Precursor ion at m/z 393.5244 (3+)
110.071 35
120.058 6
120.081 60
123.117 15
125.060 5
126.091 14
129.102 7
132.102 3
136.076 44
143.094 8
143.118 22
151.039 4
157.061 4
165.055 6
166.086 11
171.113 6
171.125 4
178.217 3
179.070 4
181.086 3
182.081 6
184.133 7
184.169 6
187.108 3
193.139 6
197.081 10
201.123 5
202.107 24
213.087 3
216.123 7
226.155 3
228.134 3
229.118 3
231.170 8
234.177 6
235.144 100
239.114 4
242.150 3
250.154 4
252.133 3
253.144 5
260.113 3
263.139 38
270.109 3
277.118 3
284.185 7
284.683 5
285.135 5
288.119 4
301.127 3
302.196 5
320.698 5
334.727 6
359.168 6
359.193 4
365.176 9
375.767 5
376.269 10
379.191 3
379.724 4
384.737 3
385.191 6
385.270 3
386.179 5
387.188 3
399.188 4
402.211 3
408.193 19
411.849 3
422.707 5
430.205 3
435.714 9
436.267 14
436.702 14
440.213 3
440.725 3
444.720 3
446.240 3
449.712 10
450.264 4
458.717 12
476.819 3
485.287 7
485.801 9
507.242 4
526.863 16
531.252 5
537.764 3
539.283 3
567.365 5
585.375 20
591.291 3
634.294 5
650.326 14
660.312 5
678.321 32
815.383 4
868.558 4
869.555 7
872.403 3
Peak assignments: 120.081 Imm-F, 263.139 y2, 110.071 Imm-H, 678.321 b6, 408.193 b7²⁺, 650.326 a6, 458.717 b8²⁺, 166.086 y1, 449.712 b8-H2O²⁺, 359.168 b3, 531.252 b5, 386.179 int TFH, 660.312 b6-H2O, 399.188 b7-H2O²⁺, 815.383 b7, 507.242 b9²⁺, 402.211 a4, 430.205 b4
Interpretation: SDRATFHTPF
Confidence: firm, 99%
Other candidates: none
PTMs: none | Molecular formula: C53H75N15O16 | Error: -0.2 ppm | Bond coverage: 7 of 9 | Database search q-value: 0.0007 | Measured neutral mass: 1177.551 Da | Order taken from the database: S1-R3

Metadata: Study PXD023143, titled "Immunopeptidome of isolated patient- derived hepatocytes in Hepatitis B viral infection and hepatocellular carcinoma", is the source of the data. Biological source: Homo sapiens. Sample conditions: extract: HLA-I bound peptides (immunoprecipitation). No protease was used to prepare these peptides. Fragmentation by HCD; spectra measured on Orbitrap Fusion Lumos.